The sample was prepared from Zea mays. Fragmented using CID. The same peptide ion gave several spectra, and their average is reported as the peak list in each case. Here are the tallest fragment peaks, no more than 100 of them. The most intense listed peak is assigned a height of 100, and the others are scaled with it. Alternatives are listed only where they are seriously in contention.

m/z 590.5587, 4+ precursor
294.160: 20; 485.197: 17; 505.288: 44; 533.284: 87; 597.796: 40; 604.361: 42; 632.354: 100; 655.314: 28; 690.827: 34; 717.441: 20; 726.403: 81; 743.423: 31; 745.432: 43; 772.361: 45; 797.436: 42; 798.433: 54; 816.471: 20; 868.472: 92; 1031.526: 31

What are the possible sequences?
RHPAAVLAYADYYAAHLAVMR
Est. probability: 0.99
Runners-up: none found

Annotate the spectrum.
294.160,b2
505.288,a5
533.284,b5
597.796,y10²⁺
604.361,a6
632.354,b6
655.314,y11²⁺
690.827,y12²⁺
717.441,a7
726.403,y6
745.432,b7
772.361,y13²⁺
797.436,y7
816.471,b8
868.472,y8
1031.526,y9

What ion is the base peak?
m/z 632.354, ion b6, the first 6 residues (RHPAAV), charge 1+.

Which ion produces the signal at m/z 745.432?
m/z: 745.432 | Ion: b7 | Description: the first 7 residues (RHPAAVL), charge 1+